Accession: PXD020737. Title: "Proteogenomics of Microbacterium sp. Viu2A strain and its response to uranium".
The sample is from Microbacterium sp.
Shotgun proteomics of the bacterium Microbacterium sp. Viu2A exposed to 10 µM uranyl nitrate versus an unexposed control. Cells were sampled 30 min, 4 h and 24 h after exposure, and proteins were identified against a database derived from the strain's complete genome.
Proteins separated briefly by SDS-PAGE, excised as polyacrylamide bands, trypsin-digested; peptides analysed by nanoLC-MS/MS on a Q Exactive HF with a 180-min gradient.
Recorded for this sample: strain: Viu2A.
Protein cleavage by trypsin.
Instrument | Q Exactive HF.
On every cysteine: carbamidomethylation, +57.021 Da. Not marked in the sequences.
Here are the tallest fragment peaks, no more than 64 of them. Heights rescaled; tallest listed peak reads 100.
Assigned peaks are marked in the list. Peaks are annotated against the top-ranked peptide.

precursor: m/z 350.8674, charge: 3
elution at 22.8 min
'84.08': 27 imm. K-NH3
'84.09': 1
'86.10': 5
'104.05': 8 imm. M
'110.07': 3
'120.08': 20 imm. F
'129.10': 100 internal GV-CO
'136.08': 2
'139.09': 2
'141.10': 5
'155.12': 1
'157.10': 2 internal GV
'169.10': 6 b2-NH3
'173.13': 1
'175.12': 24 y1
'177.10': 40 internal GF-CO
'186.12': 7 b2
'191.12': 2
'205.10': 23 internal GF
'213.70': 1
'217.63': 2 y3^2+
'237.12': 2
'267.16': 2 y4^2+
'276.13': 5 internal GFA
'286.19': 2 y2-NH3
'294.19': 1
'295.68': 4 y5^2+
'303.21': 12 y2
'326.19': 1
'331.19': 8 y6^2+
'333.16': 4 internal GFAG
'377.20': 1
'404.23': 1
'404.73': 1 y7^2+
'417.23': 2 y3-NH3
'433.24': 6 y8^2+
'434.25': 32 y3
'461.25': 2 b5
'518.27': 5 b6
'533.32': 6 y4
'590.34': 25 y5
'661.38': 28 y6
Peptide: GKGFAGVMKR [confident]
Mods: none
Monoisotopic mass: 1049.5804 Da
Intensity explained: 93%
Protein match: Large ribosomal subunit protein uL3 (rplC, A0AAJ5V914)
Order not fixed by the main ion series: G1-K2